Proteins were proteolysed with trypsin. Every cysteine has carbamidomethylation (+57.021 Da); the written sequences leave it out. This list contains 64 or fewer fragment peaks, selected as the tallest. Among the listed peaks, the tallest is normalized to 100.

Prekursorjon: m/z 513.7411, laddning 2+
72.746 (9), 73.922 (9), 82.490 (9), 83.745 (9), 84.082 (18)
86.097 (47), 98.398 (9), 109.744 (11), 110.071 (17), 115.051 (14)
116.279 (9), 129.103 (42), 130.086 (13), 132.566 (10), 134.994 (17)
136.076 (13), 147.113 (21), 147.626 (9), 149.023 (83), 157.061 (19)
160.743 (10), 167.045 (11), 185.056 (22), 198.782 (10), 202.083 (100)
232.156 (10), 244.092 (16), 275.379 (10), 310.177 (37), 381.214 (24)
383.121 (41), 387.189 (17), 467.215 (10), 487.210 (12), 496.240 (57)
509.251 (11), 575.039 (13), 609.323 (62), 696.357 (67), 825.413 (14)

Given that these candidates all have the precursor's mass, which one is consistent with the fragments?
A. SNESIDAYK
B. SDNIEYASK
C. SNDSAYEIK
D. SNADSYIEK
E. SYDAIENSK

Candidate A, SNESIDAYK. The matched b and y ions number 7 for A, 1 for B, 3 for C, 3 for D and 1 for E.

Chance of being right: 99%
Peaks accounted for:
* 202.083 = b2
* 696.357 = y6
* 609.323 = y5
* 496.240 = y4
* 86.097 = L/I immonium
* 129.103 = y1-H2O
* 310.177 = y2
* 381.214 = y3
* 185.056 = b2-NH3
* 147.113 = y1
* 84.082 = K-NH3 immonium
* 387.189 = internal SIDA
* 244.092 = internal NE
* 130.086 = y1-NH3
* 136.076 = Y immonium